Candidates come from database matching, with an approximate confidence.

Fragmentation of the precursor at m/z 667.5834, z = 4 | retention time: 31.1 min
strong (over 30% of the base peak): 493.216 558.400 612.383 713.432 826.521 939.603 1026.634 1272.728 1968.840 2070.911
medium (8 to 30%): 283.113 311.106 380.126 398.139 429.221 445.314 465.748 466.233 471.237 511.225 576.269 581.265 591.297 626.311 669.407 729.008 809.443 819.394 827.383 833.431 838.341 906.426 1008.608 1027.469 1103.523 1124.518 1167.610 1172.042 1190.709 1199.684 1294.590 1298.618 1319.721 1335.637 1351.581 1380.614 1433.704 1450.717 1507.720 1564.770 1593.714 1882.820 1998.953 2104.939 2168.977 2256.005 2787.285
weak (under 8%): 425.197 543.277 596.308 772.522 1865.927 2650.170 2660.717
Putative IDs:
- LVLSALTSDNHGATYAFSGTHYWR | 0.70
- something unlisted | 0.30
Observed mass: 2666.304 Da
Labelled peaks:
b12-NH3(2+)	596.308
y6	819.394
y14(2+)	827.383
y7	906.426
y9	1124.518
y16	1882.820
y18	2070.911

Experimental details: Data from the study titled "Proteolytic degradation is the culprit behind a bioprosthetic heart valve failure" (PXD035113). The specimen is from Homo sapiens. Leaflet tissue homogenised in T-PER with protease inhibitors, acetone precipitation, urea, DTT/iodoacetamide, trypsin digestion, C18 ZipTip desalting; nanoUHPLC C18 (Bruker Fifteen column), timsTOF Pro DDA-PASEF, positive mode. The peptides come from proteins digested with trypsin.